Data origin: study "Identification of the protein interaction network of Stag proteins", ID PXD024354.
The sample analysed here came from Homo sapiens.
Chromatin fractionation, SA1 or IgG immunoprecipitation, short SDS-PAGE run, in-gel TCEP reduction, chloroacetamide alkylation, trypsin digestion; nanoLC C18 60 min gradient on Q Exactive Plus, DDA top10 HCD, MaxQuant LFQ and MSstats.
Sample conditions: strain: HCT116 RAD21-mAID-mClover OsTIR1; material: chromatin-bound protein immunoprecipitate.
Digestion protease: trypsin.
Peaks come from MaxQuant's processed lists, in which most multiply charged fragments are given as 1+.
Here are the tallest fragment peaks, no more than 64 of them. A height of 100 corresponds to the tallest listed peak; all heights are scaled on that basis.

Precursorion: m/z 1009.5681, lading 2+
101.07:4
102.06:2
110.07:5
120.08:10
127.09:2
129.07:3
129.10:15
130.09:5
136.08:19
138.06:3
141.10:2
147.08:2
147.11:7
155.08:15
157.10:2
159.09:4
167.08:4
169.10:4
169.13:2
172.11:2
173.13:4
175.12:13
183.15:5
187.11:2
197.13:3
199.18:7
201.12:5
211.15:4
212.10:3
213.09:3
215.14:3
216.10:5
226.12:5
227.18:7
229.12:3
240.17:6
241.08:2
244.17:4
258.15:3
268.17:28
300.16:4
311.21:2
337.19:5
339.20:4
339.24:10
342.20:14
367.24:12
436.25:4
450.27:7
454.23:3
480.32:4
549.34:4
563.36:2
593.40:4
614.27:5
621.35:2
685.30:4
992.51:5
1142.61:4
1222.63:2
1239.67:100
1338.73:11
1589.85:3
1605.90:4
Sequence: LLDAPGIVPGPNSEVGTILR [0.90]
Modified residues: none
Calculated mass: 2017.1208 Da
Intensity explained: 49%
Backbone bonds with an ion: 7 of 19
Protein: Guanine nucleotide-binding protein-like 3-like protein (GNL3L, Q9NVN8)
Protein positions: 301-320
Neutral mass: 2017.122 Da
Explained peaks:
101.07:4 [?]
102.06:2 [Imm-E]
110.07:5 [?]
120.08:10 [?]
127.09:2 [?]
129.07:3 [?]
129.10:15 [?]
130.09:5 [?]
136.08:19 [?]
138.06:3 [?]
141.10:2 [?]
147.08:2 [?]
147.11:7 [?]
155.08:15 [?]
157.10:2 [?]
159.09:4 [?]
167.08:4 [?]
169.10:4 [?]
169.13:2 [?]
172.11:2 [?]
173.13:4 [?]
175.12:13 [y1]
183.15:5 [?]
187.11:2 [?]
197.13:3 [?]
199.18:7 [a2]
201.12:5 [?]
211.15:4 [?]
212.10:3 [?]
213.09:3 [?]
215.14:3 [?]
216.10:5 [?]
226.12:5 [APG internal]
227.18:7 [b2]
229.12:3 [?]
240.17:6 [?]
241.08:2 [?]
244.17:4 [?]
258.15:3 [VGT internal]
268.17:28 [PGI internal]
300.16:4 [LDA internal]
311.21:2 [?]
337.19:5 [?]
339.20:4 [APGI internal]
339.24:10 [?]
342.20:14 [b3]
367.24:12 [PGIV internal]
436.25:4 [?]
450.27:7 [?]
454.23:3 [?]
480.32:4 [?]
549.34:4 [?]
563.36:2 [?]
593.40:4 [?]
614.27:5 [?]
621.35:2 [?]
685.30:4 [?]
992.51:5 [?]
1142.61:4 [y11]
1222.63:2 [y12-NH3]
1239.67:100 [y12]
1338.73:11 [y13]
1589.85:3 [?]
1605.90:4 [y16]